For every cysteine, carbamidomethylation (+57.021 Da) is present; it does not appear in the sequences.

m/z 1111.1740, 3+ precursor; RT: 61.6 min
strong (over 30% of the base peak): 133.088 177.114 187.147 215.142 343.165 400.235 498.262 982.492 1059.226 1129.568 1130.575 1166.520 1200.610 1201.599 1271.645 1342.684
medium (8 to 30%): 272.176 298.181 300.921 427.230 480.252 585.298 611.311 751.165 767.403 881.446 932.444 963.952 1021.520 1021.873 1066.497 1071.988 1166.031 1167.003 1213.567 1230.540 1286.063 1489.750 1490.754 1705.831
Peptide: NILNDWQTGM(ox)SEGDGWNALFWNNHDQPR (confidence 60%)
Observed mass: 3330.500 Da
Identified fragments: [(400.235, "y3"), (1213.567, "y9"), (1071.988, "y18 2+"), (1066.497, "y8"), (963.952, "y16 2+"), (272.176, "y2")]
Probable second peptide in the scan: ETLTASEFAAAFTNGVETAYK, 2+, precursor 1111.05. Ions: y5 611.311, y7 767.403, y8 881.446, y9 982.492, y10 1129.568, y11 1200.610, y12 1271.645, y13 1342.684, y14 1489.750, y16 1705.831

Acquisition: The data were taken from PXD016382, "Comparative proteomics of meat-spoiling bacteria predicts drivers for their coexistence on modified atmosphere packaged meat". Protease used: trypsin. Mass spectrometer Q Exactive HF-X, fragmentation HCD.